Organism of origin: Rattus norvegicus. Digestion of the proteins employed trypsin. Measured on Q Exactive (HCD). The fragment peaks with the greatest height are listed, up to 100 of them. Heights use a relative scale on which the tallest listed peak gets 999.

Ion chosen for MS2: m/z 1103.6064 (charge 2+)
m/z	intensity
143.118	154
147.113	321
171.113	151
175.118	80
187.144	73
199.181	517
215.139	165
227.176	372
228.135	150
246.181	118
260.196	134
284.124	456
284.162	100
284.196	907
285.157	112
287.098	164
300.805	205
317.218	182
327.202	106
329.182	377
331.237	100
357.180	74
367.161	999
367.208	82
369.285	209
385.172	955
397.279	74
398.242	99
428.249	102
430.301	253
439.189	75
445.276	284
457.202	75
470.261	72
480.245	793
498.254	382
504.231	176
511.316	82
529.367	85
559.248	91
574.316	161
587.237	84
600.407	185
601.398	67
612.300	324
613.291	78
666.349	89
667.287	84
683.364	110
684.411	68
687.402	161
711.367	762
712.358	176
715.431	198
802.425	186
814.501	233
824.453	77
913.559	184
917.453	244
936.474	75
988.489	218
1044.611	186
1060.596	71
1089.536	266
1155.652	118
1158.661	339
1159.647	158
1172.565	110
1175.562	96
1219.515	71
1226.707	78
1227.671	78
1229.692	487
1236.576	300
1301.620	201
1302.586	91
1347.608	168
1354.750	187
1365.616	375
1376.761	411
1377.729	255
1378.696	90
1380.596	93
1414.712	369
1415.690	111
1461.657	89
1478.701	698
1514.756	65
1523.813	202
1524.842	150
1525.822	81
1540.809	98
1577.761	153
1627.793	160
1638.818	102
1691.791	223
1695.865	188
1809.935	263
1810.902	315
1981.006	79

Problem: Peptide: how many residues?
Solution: It contains 21 residues.

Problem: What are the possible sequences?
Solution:
1. IIGINGDFFANMVVDAVLAVK (prob. 99%)

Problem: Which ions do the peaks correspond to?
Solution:
  147.113 y(1)
  199.181 a(2)
  227.176 b(2)
  246.181 y(2)
  284.196 b(3)
  285.157 internal GIN
  287.098 internal NGD
  317.218 y(3)
  369.285 a(4)
  397.279 b(4)
  398.242 internal IGIN
  430.301 y(4)
  511.316 b(5)
  529.367 y(5)
  600.407 y(6)
  666.349 b(7)-NH3
  683.364 b(7)
  715.431 y(7)
  814.501 y(8)
  913.559 y(9)
  1044.611 y(10)
  1158.661 y(11)
  1229.692 y(12)
  1376.761 y(13)
  1523.813 y(14)
  1695.865 y(16)
  1809.935 y(17)